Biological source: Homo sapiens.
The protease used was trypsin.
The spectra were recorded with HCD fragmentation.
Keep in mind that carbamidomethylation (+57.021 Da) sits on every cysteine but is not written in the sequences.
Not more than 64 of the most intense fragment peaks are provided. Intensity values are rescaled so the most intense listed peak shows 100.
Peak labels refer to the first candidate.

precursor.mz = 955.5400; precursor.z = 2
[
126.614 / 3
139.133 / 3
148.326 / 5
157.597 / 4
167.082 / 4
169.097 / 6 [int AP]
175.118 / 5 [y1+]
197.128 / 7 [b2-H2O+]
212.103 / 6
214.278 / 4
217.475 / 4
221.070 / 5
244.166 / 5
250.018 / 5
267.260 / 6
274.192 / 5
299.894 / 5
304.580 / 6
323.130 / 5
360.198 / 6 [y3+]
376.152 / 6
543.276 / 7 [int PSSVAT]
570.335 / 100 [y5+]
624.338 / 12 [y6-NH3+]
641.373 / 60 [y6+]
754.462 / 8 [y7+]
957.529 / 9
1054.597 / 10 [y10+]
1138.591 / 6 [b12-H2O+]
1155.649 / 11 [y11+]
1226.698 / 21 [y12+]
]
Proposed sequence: LTVPSSVATVNSIAPINAR (fairly confident)
Modified residues: none
Monoisotopic mass: 1909.0633 Da
Matched intensity: 74%
Measured neutral mass: 1909.065 Da